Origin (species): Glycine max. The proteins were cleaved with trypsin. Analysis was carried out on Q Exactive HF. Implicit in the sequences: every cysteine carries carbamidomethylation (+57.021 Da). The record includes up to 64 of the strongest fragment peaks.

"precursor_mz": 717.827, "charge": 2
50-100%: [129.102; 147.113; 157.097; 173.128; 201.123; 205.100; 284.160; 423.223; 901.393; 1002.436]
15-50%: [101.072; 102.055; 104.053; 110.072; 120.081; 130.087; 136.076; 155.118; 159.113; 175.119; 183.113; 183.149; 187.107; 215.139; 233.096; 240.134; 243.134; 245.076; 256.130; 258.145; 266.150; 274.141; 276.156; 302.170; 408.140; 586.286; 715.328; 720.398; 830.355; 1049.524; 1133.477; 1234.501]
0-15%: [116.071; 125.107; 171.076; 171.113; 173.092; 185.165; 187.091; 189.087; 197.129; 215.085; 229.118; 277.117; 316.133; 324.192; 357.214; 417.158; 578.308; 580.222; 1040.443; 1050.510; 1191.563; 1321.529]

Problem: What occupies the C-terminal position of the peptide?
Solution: Lysine, written K.

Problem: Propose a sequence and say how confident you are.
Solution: LSTMTADEYFEK, 99%

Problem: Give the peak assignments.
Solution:
147.113 y1
276.156 y2
423.223 y3
586.286 y4
715.328 y5
830.355 y6
901.393 y7
1002.436 y8
1133.477 y9
201.123 b2
302.170 b3
129.102 y1-H2O
130.087 y1-NH3
258.145 y2-H2O
183.113 b2-H2O
284.160 b3-H2O
173.128 a2
171.076 int(ST-H2O)
173.092 int(TA)
189.087 int(ST)
205.100 int(TM-CO)
215.085 int(TM-H2O)
233.096 int(TM)
245.076 int(DE)
277.117 int(FE)
408.140 int(DEY)
417.158 int(TADE)
102.055 immonium E
104.053 immonium M
120.081 immonium F
136.076 immonium Y

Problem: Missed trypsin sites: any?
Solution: None.